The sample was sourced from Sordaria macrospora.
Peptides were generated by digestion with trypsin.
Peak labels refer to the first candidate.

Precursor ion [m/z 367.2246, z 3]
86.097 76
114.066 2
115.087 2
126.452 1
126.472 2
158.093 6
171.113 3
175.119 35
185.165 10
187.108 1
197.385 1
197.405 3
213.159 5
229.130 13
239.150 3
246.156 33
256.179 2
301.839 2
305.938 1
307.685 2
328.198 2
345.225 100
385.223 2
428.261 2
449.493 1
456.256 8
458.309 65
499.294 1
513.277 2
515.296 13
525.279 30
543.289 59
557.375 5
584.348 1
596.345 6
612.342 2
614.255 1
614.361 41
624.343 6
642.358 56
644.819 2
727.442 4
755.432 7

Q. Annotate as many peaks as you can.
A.
175.119	y1 +R
246.156	y2 +A
345.225	y3 +V
458.309	y4 +I
557.375	y5 +V
256.179	b2 +VR
385.223	b3 +E
456.256	b4 +A
543.289	b5 +S
642.358	b6 +V
158.093	y1-NH3
229.130	y2-NH3
328.198	y3-NH3
239.150	b2-NH3
525.279	b5-H2O
624.343	b6-H2O
428.261	a4
515.296	a5
614.361	a6
171.113	int VA
185.165	int VI-CO
187.108	int SV
213.159	int VI
86.097	L/I immonium

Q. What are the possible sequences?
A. {"VREASVIVAR": 0.99}

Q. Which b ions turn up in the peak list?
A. b2, b3, b4, b5 and b6.

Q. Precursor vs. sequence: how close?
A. theoretical_mz=367.2243; error=+0.9 ppm.

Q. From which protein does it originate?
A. Malic enzyme (SMACR_02528, A0A8S8ZTS4), residues 807 to 816.